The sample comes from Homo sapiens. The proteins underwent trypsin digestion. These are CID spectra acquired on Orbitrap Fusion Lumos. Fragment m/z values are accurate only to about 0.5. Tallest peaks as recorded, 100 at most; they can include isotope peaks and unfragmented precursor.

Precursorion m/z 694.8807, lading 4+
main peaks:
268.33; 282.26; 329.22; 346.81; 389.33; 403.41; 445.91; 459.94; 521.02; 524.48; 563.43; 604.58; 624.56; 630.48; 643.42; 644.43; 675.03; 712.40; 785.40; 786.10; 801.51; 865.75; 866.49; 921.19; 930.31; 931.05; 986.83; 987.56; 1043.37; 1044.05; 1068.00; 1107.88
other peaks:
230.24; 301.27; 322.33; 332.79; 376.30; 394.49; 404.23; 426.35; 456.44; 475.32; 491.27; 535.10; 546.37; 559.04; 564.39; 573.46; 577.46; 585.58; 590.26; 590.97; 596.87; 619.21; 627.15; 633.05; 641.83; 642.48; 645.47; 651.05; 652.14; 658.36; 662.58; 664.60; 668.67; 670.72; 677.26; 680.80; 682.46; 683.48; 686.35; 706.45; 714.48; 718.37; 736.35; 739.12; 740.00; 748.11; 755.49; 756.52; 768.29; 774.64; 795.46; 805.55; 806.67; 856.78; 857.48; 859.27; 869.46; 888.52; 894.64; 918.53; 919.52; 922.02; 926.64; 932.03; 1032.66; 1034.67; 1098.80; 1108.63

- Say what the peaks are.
  282.26 is b3 2+ | 301.27 is a1 | 329.22 is b1 | 346.81 is b4 2+ | 403.41 is b5 2+ | 426.35 is b2 | 459.94 is b6 2+ | 521.02 is y9 2+ | 524.48 is b7 2+ | 563.43 is b3 | 564.39 is b3 isotope | 604.58 is b8 2+ | 641.83 is y11 2+ | 683.48 is y12-H2O 2+ | 755.49 is y7 | 756.52 is y7 isotope | 785.40 is y13 2+ | 805.55 is b5 | 806.67 is b5 isotope | 865.75 is y14 2+ | 918.53 is b6 | 919.52 is b6 isotope | 921.19 is y15-H2O 2+ | 930.31 is y15 2+ | 986.83 is y16 2+ | 1043.37 is y17 2+ | 1107.88 is y18 2+ or b16-H2O 2+

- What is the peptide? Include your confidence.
  [+229.1629]-VPHELIEC[+57.0215]WTLEERPLLGSLR
Probability correct: 99%
Close rivals: nothing close

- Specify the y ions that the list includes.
  y7, y9, y11, y13, y14, y15, y16 and y17.

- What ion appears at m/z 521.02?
  m/z 521.02 = y9 2+; the last 9 residues (ERPLLGSLR), charge 2+.

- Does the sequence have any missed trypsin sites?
  None present.